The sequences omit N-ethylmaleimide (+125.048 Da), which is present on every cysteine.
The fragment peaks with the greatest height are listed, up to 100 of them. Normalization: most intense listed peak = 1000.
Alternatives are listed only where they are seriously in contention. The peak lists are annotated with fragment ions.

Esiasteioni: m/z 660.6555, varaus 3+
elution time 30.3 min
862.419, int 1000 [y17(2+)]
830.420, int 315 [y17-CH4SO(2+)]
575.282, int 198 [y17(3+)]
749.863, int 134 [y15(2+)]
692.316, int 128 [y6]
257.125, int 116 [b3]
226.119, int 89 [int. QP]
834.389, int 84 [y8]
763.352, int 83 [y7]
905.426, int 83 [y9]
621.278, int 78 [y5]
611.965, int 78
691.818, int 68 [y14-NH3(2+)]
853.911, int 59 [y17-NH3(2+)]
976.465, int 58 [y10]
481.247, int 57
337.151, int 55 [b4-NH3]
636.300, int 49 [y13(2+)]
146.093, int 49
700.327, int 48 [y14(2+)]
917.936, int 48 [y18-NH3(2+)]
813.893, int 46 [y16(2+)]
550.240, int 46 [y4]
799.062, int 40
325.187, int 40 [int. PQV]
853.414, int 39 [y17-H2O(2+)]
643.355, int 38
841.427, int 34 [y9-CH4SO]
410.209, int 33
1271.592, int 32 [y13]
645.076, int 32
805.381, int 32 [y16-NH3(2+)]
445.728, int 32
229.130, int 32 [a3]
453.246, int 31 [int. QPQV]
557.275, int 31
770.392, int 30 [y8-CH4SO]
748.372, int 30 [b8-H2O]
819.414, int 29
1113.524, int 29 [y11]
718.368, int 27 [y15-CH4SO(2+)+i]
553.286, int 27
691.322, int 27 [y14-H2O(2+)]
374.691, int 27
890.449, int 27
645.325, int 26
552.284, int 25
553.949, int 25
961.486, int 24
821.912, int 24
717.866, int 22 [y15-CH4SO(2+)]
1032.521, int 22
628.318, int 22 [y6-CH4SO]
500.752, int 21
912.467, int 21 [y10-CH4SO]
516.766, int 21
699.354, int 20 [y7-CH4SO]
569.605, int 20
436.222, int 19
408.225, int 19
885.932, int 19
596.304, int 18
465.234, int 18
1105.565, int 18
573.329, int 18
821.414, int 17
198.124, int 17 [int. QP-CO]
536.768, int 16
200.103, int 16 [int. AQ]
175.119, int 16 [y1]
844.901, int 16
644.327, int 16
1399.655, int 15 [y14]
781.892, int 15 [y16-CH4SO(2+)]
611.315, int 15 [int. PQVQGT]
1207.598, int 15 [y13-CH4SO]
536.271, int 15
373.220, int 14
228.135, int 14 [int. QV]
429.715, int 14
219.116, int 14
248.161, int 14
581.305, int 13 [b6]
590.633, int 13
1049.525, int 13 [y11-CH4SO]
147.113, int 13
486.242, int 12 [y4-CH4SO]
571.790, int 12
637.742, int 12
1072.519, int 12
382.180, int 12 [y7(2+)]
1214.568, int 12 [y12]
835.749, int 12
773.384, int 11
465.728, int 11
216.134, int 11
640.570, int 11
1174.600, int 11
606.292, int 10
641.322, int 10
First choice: GAQPQVQGTHAAAAAANNM[Oxidation]R
Posterior probability: 0.99
Calculated mass: 1978.9392 Da
Error: +2.8 ppm
Intensity explained: 75%
Backbone bonds with an ion: 15 of 19
From protein: Polyadenylate-binding protein (pAbp, P21187)
Taxon: Drosophila melanogaster

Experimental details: Species sampled: Drosophila melanogaster. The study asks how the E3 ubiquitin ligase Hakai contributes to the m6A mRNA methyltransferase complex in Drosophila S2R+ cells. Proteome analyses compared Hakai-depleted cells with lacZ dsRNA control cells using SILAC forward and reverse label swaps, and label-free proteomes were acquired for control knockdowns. Experimental condition: strain: S2R+; material: cells; silac mix: Hakai knockdown (heavy) vs lacZ control knockdown (light), forward. The digesting enzyme was trypsin. Instrument: Q Exactive Plus, HCD.